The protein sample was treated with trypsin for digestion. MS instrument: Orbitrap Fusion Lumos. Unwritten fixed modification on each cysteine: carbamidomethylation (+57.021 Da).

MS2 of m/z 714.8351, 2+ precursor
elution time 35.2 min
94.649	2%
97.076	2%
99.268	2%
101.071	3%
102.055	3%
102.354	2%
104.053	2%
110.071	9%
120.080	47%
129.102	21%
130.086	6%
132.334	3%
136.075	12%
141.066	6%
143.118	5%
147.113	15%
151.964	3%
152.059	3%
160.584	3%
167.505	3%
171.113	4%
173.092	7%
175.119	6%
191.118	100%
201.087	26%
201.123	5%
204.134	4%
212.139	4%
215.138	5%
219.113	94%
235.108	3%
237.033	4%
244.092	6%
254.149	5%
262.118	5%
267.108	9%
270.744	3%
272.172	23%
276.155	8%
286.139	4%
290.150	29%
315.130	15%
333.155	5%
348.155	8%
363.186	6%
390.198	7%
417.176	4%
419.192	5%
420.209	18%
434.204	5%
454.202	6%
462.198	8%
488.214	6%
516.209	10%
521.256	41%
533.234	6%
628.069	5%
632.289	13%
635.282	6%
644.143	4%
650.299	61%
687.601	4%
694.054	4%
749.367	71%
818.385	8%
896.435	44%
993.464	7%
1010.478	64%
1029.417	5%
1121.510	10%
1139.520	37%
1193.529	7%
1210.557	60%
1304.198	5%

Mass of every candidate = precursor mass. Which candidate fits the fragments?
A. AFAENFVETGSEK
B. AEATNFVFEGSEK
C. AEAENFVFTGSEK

A

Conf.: 0.99
Fragment ions:
102.06,imm. E
120.08,imm. F
129.10,y1-H2O
130.09,y1-NH3
147.11,y1
173.09,int(AE-CO)
191.12,a2
201.09,int(AE)
219.11,b2
244.09,int(EN)
262.12,int(NF)
276.16,y2
290.15,b3
315.13,int(AEN)
348.16,int(FAE)
363.19,y3
419.19,b4
420.21,y4
462.20,int(FAEN)
516.21,b5-NH3
521.26,y5
533.23,b5
632.29,y6-H2O
650.30,y6
749.37,y7
896.44,y8
1010.48,y9
1121.51,y10-H2O
1139.52,y10
1193.53,y11-NH3
1210.56,y11